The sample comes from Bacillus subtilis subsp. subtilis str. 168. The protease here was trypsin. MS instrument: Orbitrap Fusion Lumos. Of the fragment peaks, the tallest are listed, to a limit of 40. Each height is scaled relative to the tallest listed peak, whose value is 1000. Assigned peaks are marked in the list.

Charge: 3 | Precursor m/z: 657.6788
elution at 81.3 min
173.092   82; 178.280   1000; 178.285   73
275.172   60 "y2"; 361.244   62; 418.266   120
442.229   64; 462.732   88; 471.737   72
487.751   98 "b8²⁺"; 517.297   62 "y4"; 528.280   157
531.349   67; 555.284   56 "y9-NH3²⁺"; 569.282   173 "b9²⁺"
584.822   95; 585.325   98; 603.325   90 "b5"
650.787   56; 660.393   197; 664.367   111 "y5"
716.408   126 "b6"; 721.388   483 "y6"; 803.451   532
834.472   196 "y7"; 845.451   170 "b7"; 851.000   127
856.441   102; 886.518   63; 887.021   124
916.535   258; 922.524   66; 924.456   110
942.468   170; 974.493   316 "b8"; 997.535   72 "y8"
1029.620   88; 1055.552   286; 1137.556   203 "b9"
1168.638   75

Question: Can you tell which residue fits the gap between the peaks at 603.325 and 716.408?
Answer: Here the gap is 113.083, a match for leucine or isoleucine (L/I) with its residue mass of 113.084.

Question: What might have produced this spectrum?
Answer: RFLADIEEYIGFEIQK, 0.99

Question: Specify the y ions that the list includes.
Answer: y2, y4, y5, y6, y7 and y8.